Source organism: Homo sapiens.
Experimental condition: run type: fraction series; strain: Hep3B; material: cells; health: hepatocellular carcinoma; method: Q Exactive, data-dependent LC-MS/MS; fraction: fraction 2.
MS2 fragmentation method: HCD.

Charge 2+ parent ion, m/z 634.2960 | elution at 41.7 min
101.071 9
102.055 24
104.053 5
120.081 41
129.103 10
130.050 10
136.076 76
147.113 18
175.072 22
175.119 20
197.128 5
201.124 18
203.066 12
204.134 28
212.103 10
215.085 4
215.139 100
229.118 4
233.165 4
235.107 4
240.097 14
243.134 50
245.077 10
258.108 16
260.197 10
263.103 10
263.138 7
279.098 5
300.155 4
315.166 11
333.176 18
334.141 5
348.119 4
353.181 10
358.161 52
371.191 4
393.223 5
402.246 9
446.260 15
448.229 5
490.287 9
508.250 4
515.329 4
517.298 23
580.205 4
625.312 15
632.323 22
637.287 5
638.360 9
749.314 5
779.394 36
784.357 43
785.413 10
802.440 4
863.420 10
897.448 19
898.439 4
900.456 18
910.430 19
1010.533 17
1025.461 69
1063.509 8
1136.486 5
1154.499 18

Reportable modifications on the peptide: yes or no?
No modification to report.

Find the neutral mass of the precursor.
1266.577 Da. Working: subtract the proton mass 1.00728 from the m/z, then multiply by 2.

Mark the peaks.
immonium E (102.055), immonium M (104.053), immonium F (120.081), y1-H2O (129.103), y1 (147.113), y2 (204.134), a2 (215.139), internal-FD-CO (235.107), b2 (243.134), internal-ED (245.077), internal-FD (263.103), internal-DAL (300.155), y3-H2O (315.166), y3 (333.176), internal-FDA (334.141), b3 (358.161), y4 (446.260), y5 (517.298), y6 (632.323), y7 (779.394), y8 (910.430), y9 (1025.461), y10-H2O (1136.486), y10 (1154.499)

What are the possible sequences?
{"LEDMFDALEGK": "99%"}
Looks chimeric with: QELIFEDFAR [z=2] - y1 (175.119), b2 (258.108), b3 (371.191), y3 (393.223), y4 (508.250), y6 (784.357), y7 (897.448), y8 (1010.533)